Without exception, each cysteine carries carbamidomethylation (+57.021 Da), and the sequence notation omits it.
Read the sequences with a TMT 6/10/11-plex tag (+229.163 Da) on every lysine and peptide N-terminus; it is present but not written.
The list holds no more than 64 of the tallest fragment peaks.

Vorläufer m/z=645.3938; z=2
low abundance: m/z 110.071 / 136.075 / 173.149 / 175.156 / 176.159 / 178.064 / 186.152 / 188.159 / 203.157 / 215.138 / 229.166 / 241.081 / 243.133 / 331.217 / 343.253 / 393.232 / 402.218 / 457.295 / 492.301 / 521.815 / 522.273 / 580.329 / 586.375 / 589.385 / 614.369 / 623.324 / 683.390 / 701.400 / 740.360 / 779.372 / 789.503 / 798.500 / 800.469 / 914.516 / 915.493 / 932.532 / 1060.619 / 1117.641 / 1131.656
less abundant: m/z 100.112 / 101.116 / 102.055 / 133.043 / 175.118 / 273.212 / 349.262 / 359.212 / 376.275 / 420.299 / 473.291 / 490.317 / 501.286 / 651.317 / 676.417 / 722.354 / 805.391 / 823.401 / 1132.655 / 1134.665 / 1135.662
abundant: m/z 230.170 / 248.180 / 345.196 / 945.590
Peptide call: DGVISVNK, confident
Formula: C51[13C]8H102N12[15N]2O17; Calculated mass: 1288.7756 Da; Share of listed intensity explained: 45%; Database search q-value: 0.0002; Precursor neutral mass: 1288.773 Da; Order not shown by the fragments: none
Assignments: y1 (376.275), y2 (490.317), y3 (589.385), y4 (676.417), y5 (789.503), y7 (945.590), b1 (345.196), b2 (402.218), b3 (501.286), b4 (614.369), b5 (701.400), b6 (800.469), b7 (914.516), b5-H2O (683.390), a4 (586.375), tag ion (230.170)

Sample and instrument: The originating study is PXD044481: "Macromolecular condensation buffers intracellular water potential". Species sampled: Mus musculus. The sample: material: primary lung fibroblasts; tmt channels: control, hypoosmotic, hyperosmotic, low temperature, high temperature (duplicates) mixed in one run. The protease here was trypsin. Recorded with HCD fragmentation (instrument: Q Exactive).